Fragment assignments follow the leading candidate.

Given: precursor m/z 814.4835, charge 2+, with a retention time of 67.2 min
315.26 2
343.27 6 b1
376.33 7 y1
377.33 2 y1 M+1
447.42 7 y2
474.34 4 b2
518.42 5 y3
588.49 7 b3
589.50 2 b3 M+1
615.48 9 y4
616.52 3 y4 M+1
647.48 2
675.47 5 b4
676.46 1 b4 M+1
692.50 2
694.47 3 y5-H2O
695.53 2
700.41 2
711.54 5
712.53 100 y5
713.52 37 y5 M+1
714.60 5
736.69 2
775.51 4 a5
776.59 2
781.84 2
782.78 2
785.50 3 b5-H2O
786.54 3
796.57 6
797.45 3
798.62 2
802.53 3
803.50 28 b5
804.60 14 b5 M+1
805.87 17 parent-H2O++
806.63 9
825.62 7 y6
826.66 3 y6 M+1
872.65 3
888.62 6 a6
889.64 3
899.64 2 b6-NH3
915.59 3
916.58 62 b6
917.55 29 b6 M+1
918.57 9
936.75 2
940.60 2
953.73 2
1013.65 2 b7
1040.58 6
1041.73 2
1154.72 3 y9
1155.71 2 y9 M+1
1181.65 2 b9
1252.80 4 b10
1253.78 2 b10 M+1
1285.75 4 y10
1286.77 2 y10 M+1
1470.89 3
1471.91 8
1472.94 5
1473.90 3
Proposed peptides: {"[TMT6plex]-LMNSQLPPAAK[TMT6plex]": "99%"}
Modified residues: a TMT 6/10/11-plex tag on the N-terminus and a TMT 6/10/11-plex tag on K11
Monoisotopic mass: 1626.9533 Da
Error: -0.5 ppm
Explained intensity: 79%
Measured neutral mass: 1626.952 Da
Stretches of unproven order: none

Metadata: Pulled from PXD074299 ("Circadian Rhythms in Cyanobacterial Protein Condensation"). The sample was obtained from Synechococcus elongatus PCC 7942 = FACHB-805. Pellet and supernatant proteins chloroform-methanol extracted, trypsin digested, TMT labelled and fractionated; nano C18 Reprosil column, 180 min ACN gradient, Orbitrap Fusion Lumos DDA top20 HCD. Sample details: strain: PCC 7942; time: dusk; extract: soluble supernatant fraction. For digestion, trypsin was used. Precursors were fragmented using CID; instrument: Orbitrap Fusion Lumos. Fragment tolerance: 0.5 m/z.